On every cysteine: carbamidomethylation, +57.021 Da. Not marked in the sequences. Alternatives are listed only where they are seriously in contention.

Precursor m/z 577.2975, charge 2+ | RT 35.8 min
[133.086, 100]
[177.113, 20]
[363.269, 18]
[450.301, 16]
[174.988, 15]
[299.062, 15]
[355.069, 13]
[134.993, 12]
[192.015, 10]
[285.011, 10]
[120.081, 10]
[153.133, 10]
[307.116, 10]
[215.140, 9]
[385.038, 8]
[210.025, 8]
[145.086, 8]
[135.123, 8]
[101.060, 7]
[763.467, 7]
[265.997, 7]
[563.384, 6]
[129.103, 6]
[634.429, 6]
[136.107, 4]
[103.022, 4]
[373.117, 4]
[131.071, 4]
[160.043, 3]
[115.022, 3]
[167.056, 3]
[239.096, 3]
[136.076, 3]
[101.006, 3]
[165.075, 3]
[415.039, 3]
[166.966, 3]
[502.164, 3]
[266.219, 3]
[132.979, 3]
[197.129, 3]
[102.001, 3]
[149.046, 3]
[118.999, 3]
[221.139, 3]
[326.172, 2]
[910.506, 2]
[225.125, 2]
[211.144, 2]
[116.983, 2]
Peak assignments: 153.133: y1 +K(+6.02), 266.219: y2 +L, 363.269: y3 +P, 450.301: y4 +S, 563.384: y5 +I, 634.429: y6 +A, 763.467: y7 +E, 910.506: y8 +M(+15.99), 135.123: y1-H2O, 136.107: y1-NH3, 373.117: b3-H2O, 502.164: b4-H2O
What it could be:
#1 ENM(+15.99)EAISPLK(+6.02) (0.99)
Molecular formula: C42[13C]6H82N12O18S | Precursor mass error: +1.1 ppm | Protein's organism: Mus musculus | Measured neutral mass: 1152.580 Da

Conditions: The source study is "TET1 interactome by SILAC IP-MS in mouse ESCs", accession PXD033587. Species sampled: Mus musculus. Recorded for this sample: material: embryonic stem cells; silac mix: Tet1 FLAG IP (light) vs empty vector IP (heavy). The digestion used trypsin. Measured on LTQ Orbitrap Velos (HCD).